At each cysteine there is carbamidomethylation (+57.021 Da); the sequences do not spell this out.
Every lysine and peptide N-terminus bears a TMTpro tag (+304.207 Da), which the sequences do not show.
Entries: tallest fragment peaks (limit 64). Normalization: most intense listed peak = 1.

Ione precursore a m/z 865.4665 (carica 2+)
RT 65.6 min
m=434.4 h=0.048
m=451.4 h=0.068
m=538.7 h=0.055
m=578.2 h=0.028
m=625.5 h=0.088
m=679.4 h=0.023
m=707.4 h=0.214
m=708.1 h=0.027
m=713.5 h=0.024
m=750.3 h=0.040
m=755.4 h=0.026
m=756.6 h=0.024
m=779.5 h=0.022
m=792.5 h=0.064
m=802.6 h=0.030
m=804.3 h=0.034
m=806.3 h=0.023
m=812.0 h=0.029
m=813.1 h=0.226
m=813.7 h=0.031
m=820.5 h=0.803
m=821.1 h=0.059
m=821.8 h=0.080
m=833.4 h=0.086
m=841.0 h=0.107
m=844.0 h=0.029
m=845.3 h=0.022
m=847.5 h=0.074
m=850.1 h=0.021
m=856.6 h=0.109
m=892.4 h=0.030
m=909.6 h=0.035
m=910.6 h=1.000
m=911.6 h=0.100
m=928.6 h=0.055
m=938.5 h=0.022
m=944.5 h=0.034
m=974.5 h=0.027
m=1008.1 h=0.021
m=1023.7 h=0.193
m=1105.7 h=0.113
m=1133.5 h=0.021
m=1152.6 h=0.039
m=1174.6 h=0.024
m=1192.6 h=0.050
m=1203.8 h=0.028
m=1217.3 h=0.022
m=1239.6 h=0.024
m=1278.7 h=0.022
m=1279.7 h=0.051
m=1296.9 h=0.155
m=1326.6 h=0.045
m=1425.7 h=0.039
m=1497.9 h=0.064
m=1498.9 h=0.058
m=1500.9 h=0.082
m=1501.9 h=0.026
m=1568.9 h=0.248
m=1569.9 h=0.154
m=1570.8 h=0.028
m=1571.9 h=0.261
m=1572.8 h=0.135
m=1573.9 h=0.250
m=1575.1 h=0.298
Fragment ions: y1 (451.4) | y3 (625.5) | a4 (679.4) | b4 (707.4) | b5-H2O (802.6) | y5 (813.7) | b5 (820.5) | precursor-H2O++ (856.6) | y6 (910.6) | y6 isotope (911.6) | y7 (1023.7) | b8 (1105.7) | b9-H2O (1174.6) | b9 (1192.6) | y10-H2O (1278.7) | y10 (1296.9)
First choice: EGSELPGMSSK, 99%
Elemental formula: C61[13C]14H126N14[15N]4O25S
Monoisotopic mass: 1728.9213 Da
Error: -1.7 ppm
Share of listed intensity explained: 48%
Backbone bonds with an ion: 7 of 10
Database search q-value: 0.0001
Protein match: Interphotoreceptor matrix proteoglycan 1 (Impg1, Q8R1W8)
Residues whose order the peaks leave open: G2-E4, G7-M8

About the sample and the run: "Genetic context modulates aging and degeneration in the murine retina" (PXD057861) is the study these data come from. The sample is from Mus musculus. The protease used was trypsin. Measured on Orbitrap Eclipse (CID). The fragment scans are low resolution (about ±0.5 m/z).